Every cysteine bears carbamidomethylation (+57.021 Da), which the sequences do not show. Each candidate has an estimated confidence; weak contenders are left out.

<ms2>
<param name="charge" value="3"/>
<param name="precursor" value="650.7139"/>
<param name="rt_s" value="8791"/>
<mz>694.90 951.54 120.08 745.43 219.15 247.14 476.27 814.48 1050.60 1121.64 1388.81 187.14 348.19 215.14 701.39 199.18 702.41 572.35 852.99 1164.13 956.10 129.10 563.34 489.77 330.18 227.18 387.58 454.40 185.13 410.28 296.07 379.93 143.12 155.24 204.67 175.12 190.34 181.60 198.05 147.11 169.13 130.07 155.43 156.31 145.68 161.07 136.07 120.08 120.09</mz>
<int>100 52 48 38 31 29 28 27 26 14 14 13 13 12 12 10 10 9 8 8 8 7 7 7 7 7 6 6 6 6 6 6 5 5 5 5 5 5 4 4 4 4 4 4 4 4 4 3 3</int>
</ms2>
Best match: VFTLTPGLAVHLEVLNAR - 0.70; or VFTLTPGLAVHLEILNGR - 0.30
The fragments do not clearly separate these candidates.
Neutral mass: 1949.120 Da
Explained peaks under the best match: 120.08 immonium F; 175.12 y1; 185.13 internal LA; 187.14 internal TL-CO; 215.14 internal TL; 219.15 a2; 247.14 b2; 330.18 b3-H2O; 348.19 b3; 476.27 y8++; 572.35 y5; 694.90 y13++; 701.39 y6; 745.43 y14++; 814.48 y7; 852.99 b16++; 951.54 y8; 1050.60 y9; 1121.64 y10; 1388.81 y13

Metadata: In terms of species, the sample is from Homo sapiens. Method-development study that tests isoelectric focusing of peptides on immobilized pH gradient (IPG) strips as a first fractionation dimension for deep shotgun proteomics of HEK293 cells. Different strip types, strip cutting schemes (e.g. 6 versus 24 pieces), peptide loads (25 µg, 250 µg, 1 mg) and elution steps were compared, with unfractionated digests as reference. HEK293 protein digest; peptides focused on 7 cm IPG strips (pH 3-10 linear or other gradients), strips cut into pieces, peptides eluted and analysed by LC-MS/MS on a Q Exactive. The sample: run type: fraction series; strain: HEK293; material: cells; dose: 250 µg peptide; fraction: 04. Peptides were generated by digestion with trypsin. For these spectra the fragmentation method was HCD.